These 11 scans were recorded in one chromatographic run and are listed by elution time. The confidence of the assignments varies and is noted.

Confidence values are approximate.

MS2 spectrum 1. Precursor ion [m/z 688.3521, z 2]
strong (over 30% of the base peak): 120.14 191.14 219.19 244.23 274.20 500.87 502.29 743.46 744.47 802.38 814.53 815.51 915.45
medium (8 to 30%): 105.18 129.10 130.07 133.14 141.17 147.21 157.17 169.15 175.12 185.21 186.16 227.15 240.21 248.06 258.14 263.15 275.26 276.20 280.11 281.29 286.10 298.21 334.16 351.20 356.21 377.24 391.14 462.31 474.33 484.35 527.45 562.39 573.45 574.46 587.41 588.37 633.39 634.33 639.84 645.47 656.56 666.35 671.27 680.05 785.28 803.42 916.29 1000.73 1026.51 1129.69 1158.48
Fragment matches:
175.12	y1 +R
274.20	y2 +V
474.33	y4 +AE
587.41	y5 +L
743.46	y7 +GV
814.53	y8 +A
248.06	b2 +SC[Carbamidomethyl]
377.24	b3 +E
562.39	b4 +K[Carbamidomethyl]
633.39	b5 +A
157.17	y1-H2O
Call: SC[Carbamidomethyl]EK[Carbamidomethyl]AGVLAEVR
Probability: 40%

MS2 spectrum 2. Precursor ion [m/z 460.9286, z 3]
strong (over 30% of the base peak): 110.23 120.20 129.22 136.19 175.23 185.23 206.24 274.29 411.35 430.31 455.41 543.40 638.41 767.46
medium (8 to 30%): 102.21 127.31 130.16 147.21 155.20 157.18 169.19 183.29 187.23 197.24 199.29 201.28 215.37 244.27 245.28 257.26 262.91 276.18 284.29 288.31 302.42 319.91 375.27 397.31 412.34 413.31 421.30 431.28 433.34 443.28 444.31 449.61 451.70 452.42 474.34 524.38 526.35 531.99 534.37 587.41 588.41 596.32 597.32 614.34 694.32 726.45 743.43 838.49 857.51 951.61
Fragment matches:
175.23	y1 +R
274.29	y2 +V
411.35	y3 +H
206.24	y3^2+
524.38	y4 +I
262.91	y4^2+
638.41	y5 +N
319.91	y5^2+
767.46	y6 +E
838.49	y7 +A
951.61	y8 +L
155.20	b1 +[Delta:H(2)C(2)]-K
430.31	b3 +FQ
543.40	b4 +L
743.43	b6 +AE
857.51	b7 +N
157.18	y1-H2O
257.26	y2-NH3
413.31	b3-NH3
526.35	b4-NH3
614.34	b5 or y10^2+
110.23	imm H
120.20	imm F
431.28	b3 13C
Call: [Delta:H(2)C(2)]-KFQLAENIHVR
Probability: 85%
Modifications: an acetaldehyde adduct on the N-terminus
Backbone bonds with an ion: 9 of 10
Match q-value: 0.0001

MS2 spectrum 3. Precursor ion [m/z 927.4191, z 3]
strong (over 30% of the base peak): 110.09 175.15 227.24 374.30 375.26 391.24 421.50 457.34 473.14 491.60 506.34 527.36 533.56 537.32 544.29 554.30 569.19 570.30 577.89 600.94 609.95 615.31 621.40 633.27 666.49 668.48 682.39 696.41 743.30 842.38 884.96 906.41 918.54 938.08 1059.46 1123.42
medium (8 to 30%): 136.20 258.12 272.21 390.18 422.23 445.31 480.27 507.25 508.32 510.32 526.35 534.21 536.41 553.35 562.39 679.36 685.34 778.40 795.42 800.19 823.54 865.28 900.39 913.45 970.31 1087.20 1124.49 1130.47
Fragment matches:
175.15	y1 +R
554.30	y4 +FMT
970.31	y18^2+
473.14	b4
544.29	b5 +A
615.31	b6 +A
743.30	b7 +Q
842.38	b8 +V
666.49	b20^3+
258.12	y2-H2O
390.18	y3-NH3
457.34	b9^2+ or y7^2+
536.41	b11^2+ or y4-H2O
913.45	y7 or b9
110.09	imm H
Call: TM[Oxidation]SHAAQVASAM[Dioxidation]ILAAAGHEDDFMTR
Probability: 25%
Other contenders: TM[Oxidation]SHAAQVASAMILAAAGHEDDFM[Dioxidation]TR (5%)
The doubt is over which residue is modified.

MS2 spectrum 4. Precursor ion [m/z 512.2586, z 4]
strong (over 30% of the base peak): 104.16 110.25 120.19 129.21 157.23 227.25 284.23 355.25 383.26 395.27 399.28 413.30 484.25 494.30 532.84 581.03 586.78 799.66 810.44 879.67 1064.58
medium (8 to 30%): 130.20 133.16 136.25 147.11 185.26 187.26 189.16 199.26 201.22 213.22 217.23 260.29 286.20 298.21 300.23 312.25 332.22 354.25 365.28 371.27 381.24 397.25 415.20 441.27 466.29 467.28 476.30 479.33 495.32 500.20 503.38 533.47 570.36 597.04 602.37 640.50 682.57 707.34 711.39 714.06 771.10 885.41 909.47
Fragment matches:
147.11	y1 +K
260.29	y2 +L
570.36	y4 +YF
707.34	y5 +H
354.25	y5^2+
484.25	y7^2+ +FL
1064.58	y8 +P
532.84	y8^2+
597.04	y9^2+ +K
640.50	y10^2+ +S
714.06	y11^2+ +F
771.10	y12^2+ +N
799.66	y13^2+ +G
879.67	y14^2+ +C[Carbamidomethyl]
586.78	y14^3+
189.16	b2 +MG
129.21	y1-H2O
104.16	imm M
110.25	imm H
120.19	imm F
136.25	imm Y
Call: MGVC[Carbamidomethyl]GNFSKPFLHYFLK picked at isotope +1
Probability: 99%
Modifications: carbamidomethylation on C4
Backbone bonds with an ion: 13 of 16
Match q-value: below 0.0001
Protein's organism: Salmonella phage

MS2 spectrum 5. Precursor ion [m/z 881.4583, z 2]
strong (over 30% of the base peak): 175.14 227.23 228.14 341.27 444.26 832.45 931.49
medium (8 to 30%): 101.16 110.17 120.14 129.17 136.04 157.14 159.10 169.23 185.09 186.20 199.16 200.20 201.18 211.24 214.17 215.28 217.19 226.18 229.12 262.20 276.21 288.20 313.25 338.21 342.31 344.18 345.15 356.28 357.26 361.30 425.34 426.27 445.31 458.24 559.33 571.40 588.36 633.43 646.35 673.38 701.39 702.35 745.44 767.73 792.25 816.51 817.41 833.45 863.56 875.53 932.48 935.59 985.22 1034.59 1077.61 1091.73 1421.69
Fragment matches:
175.14	y1 +R
288.20	y2 +L
425.34	y3 +H
588.36	y4 +Y
701.39	y5 +L
816.51	y6 +D
1077.61	y8 +FN
228.14	b2 +VQ
341.27	b3 +I
157.14	y1-H2O
571.40	y4-NH3
313.25	a3
110.17	imm H
120.14	imm F
136.04	imm Y
Call: VQILDDFNDLYHLR picked at isotope +1
Probability: 85%
Modifications: none
Backbone bonds with an ion: 9 of 13
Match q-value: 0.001

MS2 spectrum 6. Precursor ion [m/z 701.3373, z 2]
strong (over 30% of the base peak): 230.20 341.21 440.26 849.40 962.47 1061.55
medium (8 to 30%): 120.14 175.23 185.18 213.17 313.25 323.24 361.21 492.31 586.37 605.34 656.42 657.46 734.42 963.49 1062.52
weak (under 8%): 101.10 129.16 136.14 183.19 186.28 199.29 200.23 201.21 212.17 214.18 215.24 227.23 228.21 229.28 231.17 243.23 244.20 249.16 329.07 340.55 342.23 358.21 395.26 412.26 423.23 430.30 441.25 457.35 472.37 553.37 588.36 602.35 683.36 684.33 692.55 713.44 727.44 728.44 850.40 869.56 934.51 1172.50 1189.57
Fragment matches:
175.23	y1 +R
361.21	y3 +GE
492.31	y4 +M
605.34	y5 +L
734.42	y6 +E
849.40	y7 +D
962.47	y8 +L
1061.55	y9 +V
1189.57	y10 +Q
213.17	b2 +[Delta:H(2)C(2)]-DA
341.21	b3 +Q
440.26	b4 +V
553.37	b5 +L
588.36	y5-NH3
1172.50	y10-NH3
586.37	y10-H2O^2+
323.24	b3-H2O
423.23	b4-NH3
185.18	a2
313.25	a3
412.26	a4
692.55	precursor-H2O^2+
441.25	b4 13C
850.40	y7 13C
963.49	y8 13C
1062.52	y9 13C
Call: [Delta:H(2)C(2)]-DAQVLDELMGER
Probability: 80%

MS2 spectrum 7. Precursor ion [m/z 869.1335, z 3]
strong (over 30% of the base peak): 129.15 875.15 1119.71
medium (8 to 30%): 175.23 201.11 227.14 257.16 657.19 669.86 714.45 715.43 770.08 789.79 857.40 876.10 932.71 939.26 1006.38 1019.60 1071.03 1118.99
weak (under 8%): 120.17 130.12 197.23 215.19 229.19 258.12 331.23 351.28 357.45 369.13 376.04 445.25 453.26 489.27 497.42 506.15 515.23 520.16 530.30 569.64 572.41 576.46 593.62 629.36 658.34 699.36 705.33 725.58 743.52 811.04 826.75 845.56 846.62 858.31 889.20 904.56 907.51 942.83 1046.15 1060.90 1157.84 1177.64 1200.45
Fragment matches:
175.23	y1 +R
845.56	y7
530.30	y9^2+ +VD
657.19	y11^2+ +RP
770.08	y13^2+ +LL
826.75	y14^2+ +I
875.15	y15^2+ +P
932.71	y16^2+ +D
1006.38	y17^2+ +F
1071.03	y18^2+ +E
1118.99	y19^2+ +P
369.13	b3 +EE[Dehydrated]K
857.40	b7
725.58	b12^2+
257.16	y2-NH3
714.45	y18^3+ or a6
120.17	imm F
858.31	b7 13C
Call: EE[Dehydrated]KPEFDPILLRPVDDLELTVR
Probability: 50%
Other contenders: E[Dehydrated]EKPEFDPILLRPVDDLELTVR (35%)
The doubt is over which residue is modified.

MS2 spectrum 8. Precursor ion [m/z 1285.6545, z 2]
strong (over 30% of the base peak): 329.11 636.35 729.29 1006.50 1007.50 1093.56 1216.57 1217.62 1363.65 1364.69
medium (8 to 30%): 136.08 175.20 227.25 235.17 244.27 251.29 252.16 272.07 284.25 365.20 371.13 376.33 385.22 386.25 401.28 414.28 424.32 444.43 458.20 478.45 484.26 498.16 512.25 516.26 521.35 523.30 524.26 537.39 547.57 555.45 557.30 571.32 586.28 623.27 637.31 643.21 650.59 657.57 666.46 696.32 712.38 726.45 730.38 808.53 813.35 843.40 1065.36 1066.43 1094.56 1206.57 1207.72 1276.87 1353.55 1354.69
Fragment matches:
175.20	y1 +R
376.33	y3 +SN
523.30	y4 +F
636.35	y5 +I
808.53	y7 +GD
1006.50	y9 +PT
1216.57	y11 +PL
1363.65	y12 +F
329.11	b3 +VND
557.30	b5 +LD
729.29	b7 +TA
1093.56	b10 +LNH
1206.57	b11 +I
1353.55	b12 +F
424.32	b4-H2O
712.38	b7-NH3
414.28	a4
637.31	y5 13C
730.38	b7 13C
1007.50	y9 13C
1094.56	b10 13C
1207.72	b11 13C
1217.62	y11 13C
1364.69	y12 13C
Call: VNDLDTALNHIFPLPTGDIFSNR picked at isotope +1
Probability: 80%
Other contenders: VNDLDTALN[Deamidated]HIFPLPTGDIFSNR (15%)
The extra dalton could be deamidation or an isotope peak.

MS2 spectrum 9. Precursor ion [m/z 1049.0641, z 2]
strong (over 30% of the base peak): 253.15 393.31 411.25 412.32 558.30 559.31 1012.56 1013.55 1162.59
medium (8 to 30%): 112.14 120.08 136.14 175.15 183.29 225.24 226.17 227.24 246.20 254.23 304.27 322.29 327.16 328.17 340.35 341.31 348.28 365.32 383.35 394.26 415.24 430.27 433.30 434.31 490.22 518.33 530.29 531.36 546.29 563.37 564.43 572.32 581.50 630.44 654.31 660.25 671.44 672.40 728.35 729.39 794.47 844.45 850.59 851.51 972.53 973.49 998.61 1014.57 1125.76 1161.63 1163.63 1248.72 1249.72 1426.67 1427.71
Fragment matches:
175.15	y1 +R
304.27	y2 +E
433.30	y3 +E
546.29	y4 +L
1012.56	y8
1125.76	y9 +I
563.37	y9^2+
1426.67	y12 +GDE
253.15	b2 +[Delta:H(2)C(2)]-IL
340.35	b3 +S
411.25	b4 +A
558.30	b5 +F
671.44	b6 +I
728.35	b7 +G
972.53	b9 +DE
415.24	y3-H2O
322.29	b3-H2O
393.31	b4-H2O
112.14	a1
225.24	a2
383.35	a4
530.29	a5
120.08	imm F
394.26	b4-H2O 13C
412.32	b4 13C
559.31	b5 13C
Call: [Delta:H(2)C(2)]-ILSAFIGDEIPQQILEER
Probability: 90%
Modifications: an acetaldehyde adduct on the N-terminus
Backbone bonds with an ion: 12 of 17
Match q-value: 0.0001

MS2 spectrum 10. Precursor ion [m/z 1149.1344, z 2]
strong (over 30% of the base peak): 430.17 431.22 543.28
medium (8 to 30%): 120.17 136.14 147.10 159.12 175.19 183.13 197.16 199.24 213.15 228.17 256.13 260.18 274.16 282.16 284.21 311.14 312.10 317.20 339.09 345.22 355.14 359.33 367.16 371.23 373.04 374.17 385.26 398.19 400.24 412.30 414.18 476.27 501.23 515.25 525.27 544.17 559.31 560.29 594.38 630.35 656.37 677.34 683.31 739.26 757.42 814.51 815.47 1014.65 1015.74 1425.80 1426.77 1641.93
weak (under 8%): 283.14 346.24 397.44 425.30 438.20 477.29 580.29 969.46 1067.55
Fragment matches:
147.10	y1 +K
260.18	y2 +L
359.33	y3 +V
559.31	y5 +AE
630.35	y6 +A
814.51	y8 +AI
1014.65	y10 +TV
1425.80	y14
374.17	b3 +[Carbamyl]-AC[Carbamidomethyl]V
969.46	b9
1015.74	y10 13C
Call: [Carbamyl]-AC[Carbamidomethyl]VGIITNPVNTTVAIAAEVLK
Probability: 85%
Modifications: carbamylation on the N-terminus and carbamidomethylation on C2
Backbone bonds with an ion: 10 of 21
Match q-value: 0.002

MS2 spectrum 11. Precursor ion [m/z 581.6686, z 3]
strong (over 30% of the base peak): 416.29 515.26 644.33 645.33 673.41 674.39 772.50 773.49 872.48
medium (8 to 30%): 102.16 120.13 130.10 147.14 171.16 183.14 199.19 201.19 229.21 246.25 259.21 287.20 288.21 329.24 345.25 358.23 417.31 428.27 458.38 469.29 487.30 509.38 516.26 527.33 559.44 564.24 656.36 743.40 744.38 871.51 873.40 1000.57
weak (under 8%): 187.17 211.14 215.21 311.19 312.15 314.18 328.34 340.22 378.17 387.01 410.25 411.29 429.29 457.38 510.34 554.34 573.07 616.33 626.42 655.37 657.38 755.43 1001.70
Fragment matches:
147.14	y1 +K
246.25	y2 +V
345.25	y3 +V
458.38	y4 +L
559.44	y5 +T
673.41	y6 +N
772.50	y7 +V
387.01	y7^2+
871.51	y8 +V
1000.57	y9 +E
287.20	b2 +[Delta:H(2)C(2)]-LF
416.29	b3 +E
515.26	b4 +V
644.33	b5 +E
743.40	b6 +V
872.48	b7 +E
130.10	y1-NH3
656.36	y6-NH3
755.43	y7-NH3
626.42	b5-H2O
259.21	a2
487.30	a4
616.33	a5
120.13	imm F
417.31	b3 13C
516.26	b4 13C
645.33	b5 13C
674.39	y6 13C
773.49	y7 13C
873.40	b7 13C
1001.70	y9 13C
Call: [Delta:H(2)C(2)]-LFEVEVEVVNTLVVK
Probability: 90%
Modifications: an acetaldehyde adduct on the N-terminus
Backbone bonds with an ion: 13 of 14
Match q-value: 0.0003

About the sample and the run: Sample origin: Salmonella phage SPN3US. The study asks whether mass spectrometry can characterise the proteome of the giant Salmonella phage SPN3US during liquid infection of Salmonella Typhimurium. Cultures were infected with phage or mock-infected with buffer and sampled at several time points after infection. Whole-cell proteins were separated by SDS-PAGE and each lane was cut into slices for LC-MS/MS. Conditions of this sample: material: cells; medium: M9CA medium with glucose. For digestion, trypsin was used. Analysis was carried out on Orbitrap Fusion Lumos. Fragments were measured at unit resolution, so match them within 0.5 m/z.